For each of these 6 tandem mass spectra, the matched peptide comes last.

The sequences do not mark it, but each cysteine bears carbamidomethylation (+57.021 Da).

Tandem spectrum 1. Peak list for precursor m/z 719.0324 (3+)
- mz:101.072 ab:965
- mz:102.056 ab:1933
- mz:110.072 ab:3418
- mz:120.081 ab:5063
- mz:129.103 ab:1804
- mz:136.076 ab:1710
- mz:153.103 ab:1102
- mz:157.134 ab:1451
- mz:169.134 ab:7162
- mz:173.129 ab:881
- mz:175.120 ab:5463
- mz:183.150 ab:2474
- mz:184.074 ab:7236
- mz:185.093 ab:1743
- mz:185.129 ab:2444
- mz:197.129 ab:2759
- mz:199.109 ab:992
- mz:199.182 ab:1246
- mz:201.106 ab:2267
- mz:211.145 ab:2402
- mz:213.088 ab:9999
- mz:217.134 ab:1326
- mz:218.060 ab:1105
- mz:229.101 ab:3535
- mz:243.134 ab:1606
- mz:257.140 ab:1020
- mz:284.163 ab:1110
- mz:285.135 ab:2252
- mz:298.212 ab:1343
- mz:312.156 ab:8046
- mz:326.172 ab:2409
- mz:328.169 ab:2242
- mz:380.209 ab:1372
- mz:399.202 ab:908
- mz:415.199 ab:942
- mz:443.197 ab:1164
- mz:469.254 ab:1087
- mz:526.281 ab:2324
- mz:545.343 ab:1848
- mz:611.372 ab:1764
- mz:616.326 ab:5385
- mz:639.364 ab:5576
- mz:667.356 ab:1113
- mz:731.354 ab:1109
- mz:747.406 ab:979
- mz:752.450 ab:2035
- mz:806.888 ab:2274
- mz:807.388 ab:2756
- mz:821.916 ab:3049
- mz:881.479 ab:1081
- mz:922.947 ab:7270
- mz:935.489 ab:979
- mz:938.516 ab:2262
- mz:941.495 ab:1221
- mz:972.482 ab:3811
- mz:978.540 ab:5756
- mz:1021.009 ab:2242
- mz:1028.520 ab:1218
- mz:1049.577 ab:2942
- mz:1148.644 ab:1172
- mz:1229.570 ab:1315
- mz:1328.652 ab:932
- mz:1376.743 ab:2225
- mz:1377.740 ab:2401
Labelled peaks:
ion	m/z
y_1	175.120
y_3	469.254
y_4	616.326
y_5	731.354
y_7	941.495
y_8	1028.520
y_13^2+	821.916
y_15^2+	922.947
y_16^2+	972.482
y_17^2+	1021.009
b_2	211.145
a_2	183.150
int PVS	284.163
int PLD	326.172
immonium E	102.056
immonium F	120.081
Candidate peptides:
#1 LPVSDISREESPLDFFFR picked at isotope +1, 0.99
Elemental formula: C99H148N24O30

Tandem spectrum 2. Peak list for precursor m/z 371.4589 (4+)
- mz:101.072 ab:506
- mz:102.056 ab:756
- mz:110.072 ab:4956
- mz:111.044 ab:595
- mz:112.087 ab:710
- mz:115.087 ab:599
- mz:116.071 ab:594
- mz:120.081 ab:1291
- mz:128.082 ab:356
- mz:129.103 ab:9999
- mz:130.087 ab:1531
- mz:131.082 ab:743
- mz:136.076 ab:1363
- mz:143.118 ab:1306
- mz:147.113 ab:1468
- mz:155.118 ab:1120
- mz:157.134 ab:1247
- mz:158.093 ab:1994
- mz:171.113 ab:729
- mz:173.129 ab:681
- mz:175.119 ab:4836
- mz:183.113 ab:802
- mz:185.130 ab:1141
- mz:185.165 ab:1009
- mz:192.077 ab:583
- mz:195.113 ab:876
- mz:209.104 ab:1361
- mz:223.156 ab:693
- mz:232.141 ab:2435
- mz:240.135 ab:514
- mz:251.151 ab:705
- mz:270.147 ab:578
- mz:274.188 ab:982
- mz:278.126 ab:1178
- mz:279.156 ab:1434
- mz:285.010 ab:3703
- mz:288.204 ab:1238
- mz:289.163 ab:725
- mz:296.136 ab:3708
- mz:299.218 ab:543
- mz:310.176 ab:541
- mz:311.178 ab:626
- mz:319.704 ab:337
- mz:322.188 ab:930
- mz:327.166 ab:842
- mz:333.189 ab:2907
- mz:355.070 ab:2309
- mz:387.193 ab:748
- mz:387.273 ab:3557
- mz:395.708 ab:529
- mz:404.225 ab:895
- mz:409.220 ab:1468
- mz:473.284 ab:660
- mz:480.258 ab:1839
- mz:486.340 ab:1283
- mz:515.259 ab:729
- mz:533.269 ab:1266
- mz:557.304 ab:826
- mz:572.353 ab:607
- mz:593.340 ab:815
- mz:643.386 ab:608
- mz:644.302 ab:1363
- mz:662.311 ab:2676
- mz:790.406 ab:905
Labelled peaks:
ion	m/z
y_1	175.119
y_2	232.141
y_3	333.189
y_4	404.225
y_5	533.269
y_6	662.311
y_7	790.406
y_7^2+	395.708
b_3	296.136
b_4	409.220
b_5	480.258
b_6	593.340
y_1-NH3	158.093
y_5-H2O	515.259
y_6-H2O	644.302
b_3-H2O	278.126
a_2	131.082
int AHI	322.188
immonium E	102.056
immonium H	110.072
immonium R-NH3	112.087
Candidate peptides:
#1 SAHIALVKEEATGR picked at isotope +1, 0.99
Elemental formula: C63H108N20O21

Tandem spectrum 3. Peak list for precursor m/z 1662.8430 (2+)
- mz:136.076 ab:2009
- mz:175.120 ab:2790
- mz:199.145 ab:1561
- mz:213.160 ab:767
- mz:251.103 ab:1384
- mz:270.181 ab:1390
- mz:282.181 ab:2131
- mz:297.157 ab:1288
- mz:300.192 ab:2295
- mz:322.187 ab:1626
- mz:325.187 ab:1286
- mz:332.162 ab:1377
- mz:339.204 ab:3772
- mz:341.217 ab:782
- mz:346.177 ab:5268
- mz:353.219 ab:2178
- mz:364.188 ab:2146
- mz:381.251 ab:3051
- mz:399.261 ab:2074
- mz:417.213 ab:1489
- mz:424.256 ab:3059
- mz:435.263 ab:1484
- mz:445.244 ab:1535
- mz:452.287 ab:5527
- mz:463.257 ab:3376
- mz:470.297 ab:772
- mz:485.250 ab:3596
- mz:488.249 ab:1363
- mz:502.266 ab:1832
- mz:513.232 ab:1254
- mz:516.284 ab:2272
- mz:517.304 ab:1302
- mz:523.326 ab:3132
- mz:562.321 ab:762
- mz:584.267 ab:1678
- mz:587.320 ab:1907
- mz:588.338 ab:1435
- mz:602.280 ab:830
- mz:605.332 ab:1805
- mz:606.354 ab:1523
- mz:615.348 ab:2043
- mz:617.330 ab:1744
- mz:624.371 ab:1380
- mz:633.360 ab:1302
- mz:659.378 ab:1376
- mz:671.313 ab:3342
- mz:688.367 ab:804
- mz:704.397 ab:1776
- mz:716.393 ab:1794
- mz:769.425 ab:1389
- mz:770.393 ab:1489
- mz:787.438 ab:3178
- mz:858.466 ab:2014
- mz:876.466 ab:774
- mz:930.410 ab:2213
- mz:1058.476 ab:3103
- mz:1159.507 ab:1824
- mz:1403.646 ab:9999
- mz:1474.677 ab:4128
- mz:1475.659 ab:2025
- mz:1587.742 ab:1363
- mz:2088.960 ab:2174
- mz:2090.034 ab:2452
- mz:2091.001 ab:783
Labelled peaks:
ion	m/z
y_1	175.120
y_2	322.187
y_3	485.250
y_5	671.313
y_6	770.393
y_7	930.410
y_9	1058.476
y_10	1159.507
y_12	1403.646
y_13	1474.677
y_14	1587.742
b_2	251.103
b_3	364.188
b_4	463.257
b_5	562.321
b_6	633.360
b_7	704.397
b_9	876.466
b_3-H2O	346.177
b_4-H2O	445.244
b_6-H2O	615.348
b_8-H2O	787.438
b_9-H2O	858.466
a_4	435.263
int VV	199.145
int IV	213.160
int VVA	270.181
int APL	282.181
int SIV	300.192
int PLQ	339.204
int VVAA	341.217
int AAPL	353.219
int SIVV	399.261
int APFT	417.213
int PLQY	502.266
immonium Y	136.076
Candidate peptides:
#1 YSIVVAATASEAAPLQYLAPFTGACVGEYFR picked at isotope +2, 0.90
#2 YSIVVAATASEAAPLQ(+0.98)YLAPFTGACVGEYFR picked at isotope +1, 0.05
Elemental formula: C153H228N36O45S

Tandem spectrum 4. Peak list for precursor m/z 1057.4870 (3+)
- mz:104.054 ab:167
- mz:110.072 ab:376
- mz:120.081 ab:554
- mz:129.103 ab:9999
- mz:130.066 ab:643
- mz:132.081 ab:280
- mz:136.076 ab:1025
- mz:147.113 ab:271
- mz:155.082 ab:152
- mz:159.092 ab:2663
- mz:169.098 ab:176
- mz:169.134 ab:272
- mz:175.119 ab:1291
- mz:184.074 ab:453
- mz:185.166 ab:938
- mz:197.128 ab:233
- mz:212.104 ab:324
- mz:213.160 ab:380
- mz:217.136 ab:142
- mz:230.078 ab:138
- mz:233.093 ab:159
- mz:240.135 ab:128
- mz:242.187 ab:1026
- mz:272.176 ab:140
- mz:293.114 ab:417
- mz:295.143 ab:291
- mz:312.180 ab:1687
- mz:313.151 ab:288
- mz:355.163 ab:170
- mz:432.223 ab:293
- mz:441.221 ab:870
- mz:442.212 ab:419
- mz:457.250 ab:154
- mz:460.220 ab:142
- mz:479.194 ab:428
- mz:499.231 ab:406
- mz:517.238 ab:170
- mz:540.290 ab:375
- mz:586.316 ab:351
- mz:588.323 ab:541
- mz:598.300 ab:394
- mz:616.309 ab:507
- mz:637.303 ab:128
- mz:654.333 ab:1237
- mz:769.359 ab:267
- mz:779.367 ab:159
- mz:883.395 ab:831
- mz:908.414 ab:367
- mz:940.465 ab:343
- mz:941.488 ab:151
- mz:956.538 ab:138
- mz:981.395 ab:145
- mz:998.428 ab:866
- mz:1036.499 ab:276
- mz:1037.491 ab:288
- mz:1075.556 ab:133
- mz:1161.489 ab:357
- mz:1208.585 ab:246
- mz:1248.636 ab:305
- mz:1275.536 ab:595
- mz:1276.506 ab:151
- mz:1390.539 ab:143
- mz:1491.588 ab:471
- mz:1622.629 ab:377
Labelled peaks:
ion	m/z
y_1	175.119
y_2	312.180
y_3	441.221
y_4	540.290
y_5	654.333
y_6	769.359
y_7	883.395
y_7^2+	442.212
y_8	998.428
y_9	1161.489
y_10	1275.536
y_13	1622.629
b_2	213.160
y_5-NH3	637.303
y_8-NH3	981.395
a_2	185.166
int PG	155.082
int PGG	212.104
int DN	230.078
int LK	242.187
int YE	293.114
int PGGT	313.151
int PGGTF	460.220
int YEW	479.194
int PGGTFG	517.238
immonium M	104.054
immonium H	110.072
immonium F	120.081
immonium Y	136.076
immonium W	159.092
Candidate peptides:
#1 VLKPGGTFGVYEWLMTDNYDNDNVEHR picked at isotope +1, 0.98
Elemental formula: C141H205N37O45S

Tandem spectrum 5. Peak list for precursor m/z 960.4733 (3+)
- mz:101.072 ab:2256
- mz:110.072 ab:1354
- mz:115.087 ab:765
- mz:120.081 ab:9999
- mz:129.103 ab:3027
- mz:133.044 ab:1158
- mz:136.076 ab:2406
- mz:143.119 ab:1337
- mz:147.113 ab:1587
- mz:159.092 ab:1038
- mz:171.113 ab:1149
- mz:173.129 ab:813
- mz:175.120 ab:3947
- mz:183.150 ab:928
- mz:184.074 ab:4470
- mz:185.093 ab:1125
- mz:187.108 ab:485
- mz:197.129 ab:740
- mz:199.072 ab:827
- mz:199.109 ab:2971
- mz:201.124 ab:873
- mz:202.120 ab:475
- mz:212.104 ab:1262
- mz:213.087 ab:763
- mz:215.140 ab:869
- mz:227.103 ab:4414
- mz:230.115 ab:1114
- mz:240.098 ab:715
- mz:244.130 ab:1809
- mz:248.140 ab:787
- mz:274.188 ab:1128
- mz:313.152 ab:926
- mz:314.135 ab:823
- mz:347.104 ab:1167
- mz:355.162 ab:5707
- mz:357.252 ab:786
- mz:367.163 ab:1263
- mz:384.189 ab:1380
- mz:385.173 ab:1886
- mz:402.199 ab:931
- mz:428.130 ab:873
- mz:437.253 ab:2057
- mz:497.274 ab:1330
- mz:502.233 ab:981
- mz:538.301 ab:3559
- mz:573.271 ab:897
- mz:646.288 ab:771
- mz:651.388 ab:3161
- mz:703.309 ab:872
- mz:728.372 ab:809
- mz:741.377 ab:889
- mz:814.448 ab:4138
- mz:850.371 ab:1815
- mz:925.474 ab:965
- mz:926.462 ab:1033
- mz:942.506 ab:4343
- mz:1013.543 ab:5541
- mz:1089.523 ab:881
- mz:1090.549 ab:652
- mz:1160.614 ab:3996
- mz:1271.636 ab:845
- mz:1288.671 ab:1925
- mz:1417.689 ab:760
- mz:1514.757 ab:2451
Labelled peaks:
ion	m/z
y_1	175.120
y_2	274.188
y_3	437.253
y_4	538.301
y_5	651.388
y_6	814.448
y_7	942.506
y_8	1013.543
y_9	1160.614
y_10	1288.671
y_12	1514.757
b_2	230.115
b_4	402.199
y_7-NH3	925.474
y_10-NH3	1271.636
b_2-H2O	212.104
b_2-NH3	213.087
b_3-H2O	313.152
b_3-NH3	314.135
b_4-H2O	384.189
b_4-NH3	385.173
b_5-H2O	497.274
b_7-NH3	741.377
a_1	101.072
a_2	202.120
int LT-H2O	197.129
int PE-CO	199.109
int LT	215.140
int PE	227.103
int KD	244.130
int CEG	347.104
int PEQ	355.162
int FPEQ	502.233
int PEQFA	573.271
immonium F	120.081
immonium C(cam)	133.044
immonium Y	136.076
Candidate peptides:
#1 QTTAIKDLCEGFPEQFAQYLTYVR picked at isotope +1, 0.99
Elemental formula: C130H196N32O40S

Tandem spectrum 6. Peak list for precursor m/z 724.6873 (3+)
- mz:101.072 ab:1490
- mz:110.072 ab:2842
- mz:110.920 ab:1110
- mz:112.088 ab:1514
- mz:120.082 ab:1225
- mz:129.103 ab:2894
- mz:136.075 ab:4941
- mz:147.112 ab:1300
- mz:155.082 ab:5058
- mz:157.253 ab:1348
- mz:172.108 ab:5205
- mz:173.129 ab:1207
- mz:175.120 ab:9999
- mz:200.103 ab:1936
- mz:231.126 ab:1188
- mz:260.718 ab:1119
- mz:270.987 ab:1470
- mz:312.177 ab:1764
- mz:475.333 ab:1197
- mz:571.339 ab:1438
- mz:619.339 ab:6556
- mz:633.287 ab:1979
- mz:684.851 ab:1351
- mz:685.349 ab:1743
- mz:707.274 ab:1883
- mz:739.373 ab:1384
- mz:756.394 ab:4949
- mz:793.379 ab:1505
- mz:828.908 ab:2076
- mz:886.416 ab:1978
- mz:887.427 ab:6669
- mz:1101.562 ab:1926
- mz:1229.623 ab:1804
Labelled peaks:
ion	m/z
y_1	175.120
y_2	312.177
y_5	619.339
y_6	756.394
y_7	887.427
y_9	1101.562
y_10	1229.623
y_14^2+	793.379
y_15^2+	828.908
y_16^2+	886.416
b_2	200.103
y_6-NH3	739.373
a_1	101.072
a_2	172.108
immonium H	110.072
Candidate peptides:
#1 QASLDAGGNQQTIMHGHIHR picked at isotope +1, 0.98
Elemental formula: C89H143N33O29S

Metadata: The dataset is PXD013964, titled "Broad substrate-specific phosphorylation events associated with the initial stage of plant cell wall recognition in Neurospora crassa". The biological material was derived from Neurospora crassa. The study asks how Neurospora crassa changes protein phosphorylation in the first minutes after sensing plant cell wall-related sugars. Sucrose-grown wild-type mycelium was starved briefly, then shifted for 2 min to D-galacturonic acid plus L-rhamnose, D-glucose, D-xylose, cellobiose or glucomannodextrins, or kept for 1 h without carbon, with 4 biological replicates. Global proteome and IMAC-enriched phosphoproteome were measured label-free. Sample details: strain: FGSC 2489; genotype: wild type; medium: Vogel's salts, pre-grown on 2% sucrose; treatment: D-xylose; dose: 2 mM; time: 2 minute. The sample was digested using trypsin. The measurements were made on Q Exactive.